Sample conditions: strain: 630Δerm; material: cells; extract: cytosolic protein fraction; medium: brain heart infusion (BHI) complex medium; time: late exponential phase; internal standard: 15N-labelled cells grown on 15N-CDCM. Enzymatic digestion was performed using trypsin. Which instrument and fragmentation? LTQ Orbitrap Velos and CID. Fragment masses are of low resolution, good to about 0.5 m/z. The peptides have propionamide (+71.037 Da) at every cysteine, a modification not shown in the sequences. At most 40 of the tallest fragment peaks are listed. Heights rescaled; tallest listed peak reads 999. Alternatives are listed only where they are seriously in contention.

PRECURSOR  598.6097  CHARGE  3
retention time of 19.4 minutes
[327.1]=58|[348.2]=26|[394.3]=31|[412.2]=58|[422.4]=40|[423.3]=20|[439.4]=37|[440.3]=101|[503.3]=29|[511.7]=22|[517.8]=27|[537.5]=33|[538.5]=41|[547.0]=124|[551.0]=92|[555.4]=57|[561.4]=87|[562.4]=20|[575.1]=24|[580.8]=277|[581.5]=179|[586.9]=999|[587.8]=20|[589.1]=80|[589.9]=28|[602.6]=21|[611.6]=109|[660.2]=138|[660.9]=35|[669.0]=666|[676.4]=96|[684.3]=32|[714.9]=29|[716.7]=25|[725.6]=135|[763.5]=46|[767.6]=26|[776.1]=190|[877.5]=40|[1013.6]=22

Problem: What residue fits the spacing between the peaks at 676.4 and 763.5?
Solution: With a residue mass of 87.0, serine (S) matches the gap of 87.1.

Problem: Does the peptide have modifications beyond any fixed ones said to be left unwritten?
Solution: No, there is none to report.

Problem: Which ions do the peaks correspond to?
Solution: {"348.2": "y3", "561.4": "y5", "676.4": "y6", "763.5": "y7", "877.5": "y8", "439.4": "y8++", "503.3": "y9++", "547.0": "y10++", "611.6": "y11++", "669.0": "y12++", "725.6": "y13++", "776.1": "y14++", "327.1": "b3-H2O", "440.3": "b4-H2O", "555.4": "b5-H2O", "684.3": "b6-H2O", "1013.6": "b9-H2O", "551.0": "b10-H2O++", "562.4": "y5 isotope"}

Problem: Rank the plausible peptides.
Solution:
* ENTLDESKNSDNVNSK: 99%

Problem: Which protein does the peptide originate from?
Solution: peptidylprolyl isomerase (prsA, Q185D5), residues 9 to 24.